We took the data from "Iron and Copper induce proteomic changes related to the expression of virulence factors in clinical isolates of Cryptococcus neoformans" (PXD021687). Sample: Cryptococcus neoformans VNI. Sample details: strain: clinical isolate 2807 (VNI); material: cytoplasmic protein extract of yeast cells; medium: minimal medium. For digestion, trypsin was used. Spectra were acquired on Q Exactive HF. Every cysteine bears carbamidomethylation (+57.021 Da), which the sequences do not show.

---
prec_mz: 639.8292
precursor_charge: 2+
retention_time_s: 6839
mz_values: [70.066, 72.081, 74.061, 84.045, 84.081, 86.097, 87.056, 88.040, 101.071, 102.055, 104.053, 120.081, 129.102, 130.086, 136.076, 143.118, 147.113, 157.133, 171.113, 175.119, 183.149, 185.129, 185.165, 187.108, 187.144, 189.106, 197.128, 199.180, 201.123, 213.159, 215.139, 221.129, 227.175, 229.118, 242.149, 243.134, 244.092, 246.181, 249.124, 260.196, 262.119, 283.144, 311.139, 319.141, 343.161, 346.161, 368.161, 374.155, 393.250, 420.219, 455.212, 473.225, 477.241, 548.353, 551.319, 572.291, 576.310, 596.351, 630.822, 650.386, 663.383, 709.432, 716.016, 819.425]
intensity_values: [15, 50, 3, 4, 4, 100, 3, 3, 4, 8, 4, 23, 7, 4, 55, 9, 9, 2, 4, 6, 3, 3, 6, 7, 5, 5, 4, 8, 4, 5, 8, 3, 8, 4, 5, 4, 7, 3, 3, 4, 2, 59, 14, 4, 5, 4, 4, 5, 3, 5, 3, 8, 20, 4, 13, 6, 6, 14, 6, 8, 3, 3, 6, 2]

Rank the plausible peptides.
YFGNFVGTFVK (99%)

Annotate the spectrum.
[(72.081, "imm V"), (74.061, "imm T"), (84.081, "imm K-NH3"), (87.056, "imm N"), (120.081, "imm F"), (129.102, "y1-H2O"), (130.086, "y1-NH3"), (136.076, "imm Y"), (147.113, "y1"), (221.129, "int TF-CO"), (246.181, "y2"), (249.124, "int TF"), (262.119, "int NF"), (283.144, "a2"), (311.139, "b2"), (319.141, "int FGN"), (368.161, "b3"), (393.250, "y3"), (551.319, "y5"), (630.822, "parent-H2O++"), (650.386, "y6")]
Probably co-isolated: AGLTIDQIDAVELVGGSTR, charge 3, m/z 639.01; its peaks: y1 175.119, b3 242.149, y4 420.219, y5 477.241, y6 576.310